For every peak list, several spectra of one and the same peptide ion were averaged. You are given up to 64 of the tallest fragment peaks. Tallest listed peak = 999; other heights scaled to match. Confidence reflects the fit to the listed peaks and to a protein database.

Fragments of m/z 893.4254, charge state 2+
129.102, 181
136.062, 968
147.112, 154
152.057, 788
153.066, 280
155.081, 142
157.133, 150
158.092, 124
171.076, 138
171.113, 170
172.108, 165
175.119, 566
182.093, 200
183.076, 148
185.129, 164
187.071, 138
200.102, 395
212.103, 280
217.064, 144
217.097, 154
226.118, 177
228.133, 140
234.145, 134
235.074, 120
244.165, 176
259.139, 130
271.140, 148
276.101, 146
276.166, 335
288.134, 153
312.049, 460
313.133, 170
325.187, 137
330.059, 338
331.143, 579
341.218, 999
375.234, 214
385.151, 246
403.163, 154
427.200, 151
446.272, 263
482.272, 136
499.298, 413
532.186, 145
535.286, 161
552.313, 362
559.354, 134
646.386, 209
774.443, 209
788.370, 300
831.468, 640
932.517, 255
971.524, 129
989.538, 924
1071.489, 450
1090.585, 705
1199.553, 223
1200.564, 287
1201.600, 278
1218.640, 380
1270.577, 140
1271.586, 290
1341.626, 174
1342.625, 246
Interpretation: EGFSM(ox)QTGTGGASLAVTR
Probability: 99%
Elemental formula: C73H120N22O28S
Calculated monoisotopic mass: 1784.8363 Da
Intensity explained: 31%
Species: Escherichia coli
Fragment assignments: 158.092 (y1-NH3), 175.119 (y1), 187.071 (b2), 259.139 (y2-NH3), 276.166 (y2), 375.234 (y3), 403.163 (b4-H2O), 446.272 (y4), 559.354 (y5), 646.386 (y6), 774.443 (y8), 831.468 (y9), 932.517 (y10), 971.524 (y11-H2O), 989.538 (y11), 1090.585 (y12), 1218.640 (y13)

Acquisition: The sample was prepared from Escherichia coli. Fragmentation type: HCD.